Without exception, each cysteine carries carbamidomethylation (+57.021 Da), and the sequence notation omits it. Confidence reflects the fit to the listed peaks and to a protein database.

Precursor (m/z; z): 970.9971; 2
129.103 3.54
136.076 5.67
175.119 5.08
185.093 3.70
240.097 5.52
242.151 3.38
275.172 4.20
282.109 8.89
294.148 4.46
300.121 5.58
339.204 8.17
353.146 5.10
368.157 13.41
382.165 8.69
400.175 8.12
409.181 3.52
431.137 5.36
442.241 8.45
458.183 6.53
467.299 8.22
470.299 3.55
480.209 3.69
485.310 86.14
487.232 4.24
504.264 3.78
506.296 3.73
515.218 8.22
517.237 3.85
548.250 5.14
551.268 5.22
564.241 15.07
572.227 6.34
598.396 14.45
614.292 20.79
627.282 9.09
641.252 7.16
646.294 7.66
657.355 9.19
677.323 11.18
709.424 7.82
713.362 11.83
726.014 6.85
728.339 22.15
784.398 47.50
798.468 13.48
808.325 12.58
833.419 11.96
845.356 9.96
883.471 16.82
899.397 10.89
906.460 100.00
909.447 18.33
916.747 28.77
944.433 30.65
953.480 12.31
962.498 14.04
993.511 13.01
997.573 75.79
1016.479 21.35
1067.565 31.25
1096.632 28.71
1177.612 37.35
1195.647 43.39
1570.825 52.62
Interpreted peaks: y2 275.17, y4 485.31, y5 598.40, y7 798.47, y9 997.57, y10 1096.63, y15 1570.83, b3 300.12, b5 458.18, b6 515.22, b7 572.23, b9 845.36, y1-18 129.10, y4-18 467.30, y6-18 709.42, b3-18 282.11, b4-18 353.15, b8-18 641.25, a2 185.09, int. PLQ 339.20
Call: DPSASGGSWVAQAELPLQK
ID confidence: 99%
Mods: none | Molecular formula: C85H133N23O29 | Mass error: +8.1 ppm | Matched intensity: 35% | Bonds covered: 11 of 18 | From protein: Putative transmembrane protein (BN1205_083215, V4ZES2) | Residues: 316-334 | Taxon: Toxoplasma gondii

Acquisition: Species listed for the study: Homo sapiens and Toxoplasma gondii RH. Conditions of this sample: strain: RH AP2XII-1 mAID / AP2XI-2 mAID; material: infected human foreskin fibroblast cells; genotype: AP2XII-1 and AP2XI-2 conditional double knockdown (auxin-inducible degron); treatment: indole-3-acetic acid (AP2 depletion); time: 48 h; medium: DMEM with 10% fetal bovine serum. The sample was digested using trypsin. Instrument of acquisition: Q Exactive HF.